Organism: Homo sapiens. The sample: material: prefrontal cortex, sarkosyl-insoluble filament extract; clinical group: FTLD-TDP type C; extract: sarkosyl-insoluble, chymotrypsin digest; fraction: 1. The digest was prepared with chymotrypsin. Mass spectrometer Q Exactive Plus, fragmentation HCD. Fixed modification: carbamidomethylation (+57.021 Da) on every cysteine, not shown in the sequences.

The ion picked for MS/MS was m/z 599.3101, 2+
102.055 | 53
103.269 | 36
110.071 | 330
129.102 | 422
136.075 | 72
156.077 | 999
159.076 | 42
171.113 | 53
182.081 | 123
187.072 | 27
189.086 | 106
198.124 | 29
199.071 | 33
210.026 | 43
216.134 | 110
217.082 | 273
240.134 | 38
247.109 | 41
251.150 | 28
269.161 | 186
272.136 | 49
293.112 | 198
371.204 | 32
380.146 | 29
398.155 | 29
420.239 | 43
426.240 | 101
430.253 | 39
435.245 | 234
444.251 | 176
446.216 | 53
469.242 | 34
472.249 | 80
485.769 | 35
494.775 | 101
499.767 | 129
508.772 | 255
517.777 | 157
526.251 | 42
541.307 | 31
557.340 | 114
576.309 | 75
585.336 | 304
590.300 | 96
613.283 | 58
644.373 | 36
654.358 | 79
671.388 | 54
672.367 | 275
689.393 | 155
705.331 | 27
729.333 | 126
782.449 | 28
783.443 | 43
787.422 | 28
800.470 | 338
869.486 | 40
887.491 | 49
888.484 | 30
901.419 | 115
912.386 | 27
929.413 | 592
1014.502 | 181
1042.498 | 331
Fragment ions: [(182.081, "y1"), (398.155, "y3"), (526.251, "y4"), (613.283, "y5"), (272.136, "b2"), (371.204, "b3"), (472.249, "b4"), (585.336, "b5"), (672.367, "b6"), (800.470, "b7"), (887.491, "b8"), (444.251, "b8 2+"), (508.772, "b9 2+"), (293.112, "y2-H2O"), (380.146, "y3-H2O"), (654.358, "b6-H2O"), (782.449, "b7-H2O"), (783.443, "b7-NH3"), (869.486, "b8-H2O"), (435.245, "b8-H2O 2+"), (499.767, "b9-H2O 2+"), (557.340, "a5"), (644.373, "a6"), (590.300, "parent-H2O 2+"), (102.055, "immonium E"), (136.075, "immonium Y")]
Likeliest peptide: RDVTISKSEY 99%
Formula: C51H84N14O19
Calculated mass: 1196.6037 Da
Precursor mass error: +1.6 ppm
Explained intensity: 37%
Bonds covered: 8 of 9
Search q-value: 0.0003
Taxon: Homo sapiens
Measured neutral mass: 1196.606 Da